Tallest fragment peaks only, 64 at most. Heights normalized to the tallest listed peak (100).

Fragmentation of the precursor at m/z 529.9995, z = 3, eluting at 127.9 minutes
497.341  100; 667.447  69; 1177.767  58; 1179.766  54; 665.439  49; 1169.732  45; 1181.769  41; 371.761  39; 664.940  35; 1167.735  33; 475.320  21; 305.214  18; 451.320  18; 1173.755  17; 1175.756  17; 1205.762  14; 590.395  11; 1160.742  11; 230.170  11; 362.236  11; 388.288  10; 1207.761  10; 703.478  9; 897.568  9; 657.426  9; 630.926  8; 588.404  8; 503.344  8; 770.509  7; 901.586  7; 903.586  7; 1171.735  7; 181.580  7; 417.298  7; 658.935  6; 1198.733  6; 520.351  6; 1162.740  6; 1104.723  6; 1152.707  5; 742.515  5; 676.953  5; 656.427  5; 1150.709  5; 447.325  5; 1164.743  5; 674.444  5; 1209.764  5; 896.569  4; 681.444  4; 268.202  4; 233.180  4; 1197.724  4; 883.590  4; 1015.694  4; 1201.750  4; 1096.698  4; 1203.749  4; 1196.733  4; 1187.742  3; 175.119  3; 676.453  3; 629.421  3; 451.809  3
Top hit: (+304.21)-GLLS(+79.97)ILRK(+304.21) [0.99]
Modifications: a TMTpro tag on the N-terminus, phosphorylation on S4 and a TMTpro tag on K8
Precursor mass error: -0.2 ppm
Intensity explained: 26%
Bond coverage: 5 of 7
Precursor neutral mass: 1586.977 Da
Order not shown by the fragments: I5-R7
Ion assignments:
497.341  100 p-H3PO4³⁺; 667.447  69 n/a; 1177.767  58 n/a; 1179.766  54 n/a; 665.439  49 n/a; 1169.732  45 n/a; 1181.769  41 n/a; 371.761  39 n/a; 664.940  35 n/a; 1167.735  33 n/a; 475.320  21 b2; 305.214  18 intact tag; 451.320  18 y1; 1173.755  17 n/a; 1175.756  17 n/a; 1205.762  14 n/a; 590.395  11 y2-NH3; 1160.742  11 n/a; 230.170  11 n/a; 362.236  11 b1; 388.288  10 n/a; 1207.761  10 n/a; 703.478  9 y3-NH3; 897.568  9 n/a; 657.426  9 b4-H3PO4; 630.926  8 n/a; 588.404  8 b3; 503.344  8 n/a; 770.509  7 b5-H3PO4; 901.586  7 n/a; 903.586  7 n/a; 1171.735  7 n/a; 181.580  7 n/a; 417.298  7 y4²⁺; 658.935  6 n/a; 1198.733  6 n/a; 520.351  6 b7-H3PO4²⁺; 1162.740  6 n/a; 1104.723  6 n/a; 1152.707  5 n/a; 742.515  5 n/a; 676.953  5 n/a; 656.427  5 n/a; 1150.709  5 n/a; 447.325  5 a2; 1164.743  5 n/a; 674.444  5 n/a; 1209.764  5 n/a; 896.569  4 n/a; 681.444  4 n/a; 268.202  4 n/a; 233.180  4 n/a; 1197.724  4 n/a; 883.590  4 b6-H3PO4; 1015.694  4 y6-H3PO4; 1201.750  4 n/a; 1096.698  4 n/a; 1203.749  4 n/a; 1196.733  4 n/a; 1187.742  3 n/a; 175.119  3 n/a; 676.453  3 n/a; 629.421  3 n/a; 451.809  3 y5-H3PO4²⁺

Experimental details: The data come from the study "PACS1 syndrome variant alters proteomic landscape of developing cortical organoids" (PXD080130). Source species: Homo sapiens. Sample details: material: cortical organoids. The peptides come from proteins digested with trypsin. MS instrument: Orbitrap Fusion Lumos | fragmentation: HCD.